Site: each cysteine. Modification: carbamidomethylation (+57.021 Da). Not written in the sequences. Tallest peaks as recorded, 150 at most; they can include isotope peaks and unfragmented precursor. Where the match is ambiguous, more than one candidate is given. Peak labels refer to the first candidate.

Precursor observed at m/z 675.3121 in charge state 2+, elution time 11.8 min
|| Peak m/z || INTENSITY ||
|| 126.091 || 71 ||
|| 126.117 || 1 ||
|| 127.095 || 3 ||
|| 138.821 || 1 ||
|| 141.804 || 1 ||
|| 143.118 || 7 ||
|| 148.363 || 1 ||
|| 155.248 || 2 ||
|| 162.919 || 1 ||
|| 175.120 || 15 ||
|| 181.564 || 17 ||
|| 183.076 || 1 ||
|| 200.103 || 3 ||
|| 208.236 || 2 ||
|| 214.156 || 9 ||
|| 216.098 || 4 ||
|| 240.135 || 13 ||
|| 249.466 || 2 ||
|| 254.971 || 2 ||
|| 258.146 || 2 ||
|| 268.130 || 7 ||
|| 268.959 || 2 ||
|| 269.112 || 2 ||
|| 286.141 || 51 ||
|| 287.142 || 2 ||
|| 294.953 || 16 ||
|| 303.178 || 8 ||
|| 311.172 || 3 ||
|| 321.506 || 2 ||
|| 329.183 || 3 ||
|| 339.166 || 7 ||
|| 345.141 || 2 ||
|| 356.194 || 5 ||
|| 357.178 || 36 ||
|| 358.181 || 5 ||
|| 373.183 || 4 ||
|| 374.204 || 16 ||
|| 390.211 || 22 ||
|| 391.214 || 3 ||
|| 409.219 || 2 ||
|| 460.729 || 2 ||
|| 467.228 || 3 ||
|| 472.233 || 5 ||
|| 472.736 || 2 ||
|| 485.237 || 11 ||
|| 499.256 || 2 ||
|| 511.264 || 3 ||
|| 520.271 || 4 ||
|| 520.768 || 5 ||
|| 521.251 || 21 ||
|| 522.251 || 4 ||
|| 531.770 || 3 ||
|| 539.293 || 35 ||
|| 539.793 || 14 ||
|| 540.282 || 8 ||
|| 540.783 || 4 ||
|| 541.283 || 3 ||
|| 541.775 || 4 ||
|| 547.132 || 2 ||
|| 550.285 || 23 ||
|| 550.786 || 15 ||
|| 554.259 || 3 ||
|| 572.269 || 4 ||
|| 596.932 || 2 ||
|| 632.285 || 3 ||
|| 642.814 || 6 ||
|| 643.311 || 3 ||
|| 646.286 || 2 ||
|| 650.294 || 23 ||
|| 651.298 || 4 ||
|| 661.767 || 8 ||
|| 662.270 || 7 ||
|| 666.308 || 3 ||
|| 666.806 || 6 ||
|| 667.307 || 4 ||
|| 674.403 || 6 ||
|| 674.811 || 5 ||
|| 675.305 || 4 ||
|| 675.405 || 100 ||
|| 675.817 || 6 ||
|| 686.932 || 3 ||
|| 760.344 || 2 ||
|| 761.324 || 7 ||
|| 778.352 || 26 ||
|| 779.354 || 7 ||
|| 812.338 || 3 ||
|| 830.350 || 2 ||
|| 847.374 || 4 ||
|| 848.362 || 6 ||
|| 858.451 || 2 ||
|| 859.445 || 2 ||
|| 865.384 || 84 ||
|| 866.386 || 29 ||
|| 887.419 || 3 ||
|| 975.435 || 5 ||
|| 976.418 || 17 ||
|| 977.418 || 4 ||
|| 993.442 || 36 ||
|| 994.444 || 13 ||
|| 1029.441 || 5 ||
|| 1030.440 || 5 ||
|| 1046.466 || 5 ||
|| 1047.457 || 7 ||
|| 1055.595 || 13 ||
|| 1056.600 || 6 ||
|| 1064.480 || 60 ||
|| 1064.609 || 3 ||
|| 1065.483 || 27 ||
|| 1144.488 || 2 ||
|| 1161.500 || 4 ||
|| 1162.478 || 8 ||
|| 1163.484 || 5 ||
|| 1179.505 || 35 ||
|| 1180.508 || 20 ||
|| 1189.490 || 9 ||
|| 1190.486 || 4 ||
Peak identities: 126.091 [imm K(ac)-NH3], 127.095 [imm K(ac)-NH3 M+1], 143.118 [a1], 175.120 [y1], 200.103 [AQ internal], 216.098 [QS internal], 258.146 [a2], 268.130 [b2-H2O], 269.112 [b2-NH3], 286.141 [b2], 287.142 [b2 M+1], 303.178 [y2], 329.183 [a3], 339.166 [b3-H2O], 345.141 [SQE internal], 357.178 [b3], 358.181 [b3 M+1], 373.183 [y3-NH3], 390.211 [y3], 391.214 [y3 M+1], 467.228 [b4-H2O], 485.237 [b4], 521.251 [y4], 522.251 [y4 M+1], 554.259 [b5-H2O], 572.269 [b5], 632.285 [y5-H2O], 650.294 [y5], 651.298 [y5 M+1], 666.308 [precursor-H2O++], 760.344 [y6-H2O], 761.324 [y6-NH3], 778.352 [y6], 779.354 [y6 M+1], 812.338 [b7-NH3], 847.374 [y7-H2O], 848.362 [y7-NH3], 865.384 [y7], 866.386 [y7 M+1], 975.435 [y8-H2O], 976.418 [y8-NH3], 977.418 [y8-NH3 M+1], 993.442 [y8], 994.444 [y8 M+1], 1029.441 [b9-H2O], 1030.440 [b9-H2O M+1], 1046.466 [y9-H2O], 1064.480 [y9], 1065.483 [y9 M+1], 1161.500 [y10-H2O], 1162.478 [y10-NH3], 1163.484 [y10-NH3 M+1], 1179.505 [y10], 1180.508 [y10 M+1]
ID: K(+42.01)DAQSQEMSQR (almost certain, 99%)
PTMs: acetylation on K1 | Chemical formula: C52H88N18O22S | Precursor error: +4.1 ppm | Share of listed intensity explained: 63% | Bonds covered: 10 of 10 | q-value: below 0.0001 | Species: Saccharomyces cerevisiae | Measured neutral mass: 1348.610 Da

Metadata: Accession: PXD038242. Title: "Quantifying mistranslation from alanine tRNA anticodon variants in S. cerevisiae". The material is from Saccharomyces cerevisiae. Recorded for this sample: material: cells; medium: medium lacking leucine and uracil. Protease for the digest: trypsin. Fragmentation by HCD; spectra measured on Orbitrap Eclipse.